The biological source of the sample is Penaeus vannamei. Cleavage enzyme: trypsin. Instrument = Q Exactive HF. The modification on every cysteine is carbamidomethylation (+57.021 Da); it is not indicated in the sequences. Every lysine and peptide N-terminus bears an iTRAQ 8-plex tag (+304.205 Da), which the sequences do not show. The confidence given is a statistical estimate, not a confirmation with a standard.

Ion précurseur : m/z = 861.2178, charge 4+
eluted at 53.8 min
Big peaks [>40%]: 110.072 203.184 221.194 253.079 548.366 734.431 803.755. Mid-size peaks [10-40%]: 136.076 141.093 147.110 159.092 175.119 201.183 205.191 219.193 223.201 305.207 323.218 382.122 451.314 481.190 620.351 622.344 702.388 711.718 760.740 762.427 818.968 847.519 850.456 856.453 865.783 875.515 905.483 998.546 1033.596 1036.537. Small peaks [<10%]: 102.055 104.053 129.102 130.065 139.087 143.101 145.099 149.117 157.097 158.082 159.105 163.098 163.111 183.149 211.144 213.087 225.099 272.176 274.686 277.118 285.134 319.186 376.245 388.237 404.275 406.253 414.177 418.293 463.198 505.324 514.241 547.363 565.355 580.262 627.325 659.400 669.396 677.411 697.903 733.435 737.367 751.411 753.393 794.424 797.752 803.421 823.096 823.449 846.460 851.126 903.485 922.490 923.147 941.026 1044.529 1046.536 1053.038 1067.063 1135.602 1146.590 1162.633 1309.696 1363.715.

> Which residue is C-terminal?
Lysine [K].

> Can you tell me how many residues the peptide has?
The peptide has 22 residues.

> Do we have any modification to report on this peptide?
No, there is none to report.

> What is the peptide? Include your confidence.
1) TVDLGDKGEIIMDHFEWLGEPK (99%)

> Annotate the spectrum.
y_1	451.31
y_2	548.37
y_2^2+	274.69
y_3	677.41
y_4	734.43
y_5	847.52
y_6	1033.60
y_7	1162.63
y_8	1309.70
y_15^2+	1053.04
y_16^3+	846.46
b_1	406.25
b_2	505.32
b_3	620.35
b_4	733.44
b_6	905.48
b_7^2+	669.40
b_8^2+	697.90
b_9^2+	762.43
b_10^2+	818.97
b_11^2+	875.52
b_12^2+	941.03
b_13^2+	998.55
b_14^2+	1067.06
b_14^3+	711.72
b_15^3+	760.74
b_16^3+	803.76
b_17^3+	865.78
b_18^3+	903.49
b_19^3+	922.49
y_3-H2O	659.40
y_15-NH3^2+	1044.53
int. FE	277.12
int. HF	285.13
int. HFE	414.18
int. FEW	463.20
immonium E	102.06
immonium M	104.05
immonium H	110.07
immonium W	159.09